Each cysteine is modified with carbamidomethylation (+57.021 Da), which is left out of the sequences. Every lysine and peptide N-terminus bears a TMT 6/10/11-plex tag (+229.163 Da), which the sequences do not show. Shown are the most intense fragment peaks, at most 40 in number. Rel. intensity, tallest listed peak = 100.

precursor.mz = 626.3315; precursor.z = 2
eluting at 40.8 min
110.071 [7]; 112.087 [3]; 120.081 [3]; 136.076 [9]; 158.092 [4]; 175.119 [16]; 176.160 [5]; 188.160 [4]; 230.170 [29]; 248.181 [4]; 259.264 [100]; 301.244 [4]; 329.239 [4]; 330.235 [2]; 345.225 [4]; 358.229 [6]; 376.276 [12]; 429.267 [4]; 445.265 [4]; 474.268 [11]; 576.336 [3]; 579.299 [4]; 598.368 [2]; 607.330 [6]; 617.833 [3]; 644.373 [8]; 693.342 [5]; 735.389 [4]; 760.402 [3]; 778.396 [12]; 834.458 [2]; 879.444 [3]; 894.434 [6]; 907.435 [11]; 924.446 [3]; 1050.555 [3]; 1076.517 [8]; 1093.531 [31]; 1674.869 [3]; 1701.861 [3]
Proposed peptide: QAFSDELGR (confidence 99%)
PTMs: only the fixed ones
Elemental formula: C51[13C]4H87N14[15N]O18
Theoretical neutral mass: 1250.6458 Da
Precursor mass error: +2.1 ppm
Bonds covered: 6 of 8
Residues the ladder does not order: S4-D5, L7-G8
Fragment ions: 112.087 is imm. R-NH3; 120.081 is imm. F; 158.092 is y1-NH3; 175.119 is y1; 230.170 is tag ion; 330.235 is a1; 345.225 is y3; 358.229 is b1; 429.267 is b2; 474.268 is y4; 576.336 is b3; 778.396 is b5; 879.444 is a6; 894.434 is y8; 907.435 is b6

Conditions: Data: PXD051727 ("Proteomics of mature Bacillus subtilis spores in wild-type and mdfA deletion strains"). The sample was prepared from Bacillus subtilis PY79. Conditions of this sample: strain: PY79; material: mature spores; extract: high pH reversed-phase peptide fraction; fraction: 2. For digestion, trypsin was used. Recorded on Orbitrap Fusion.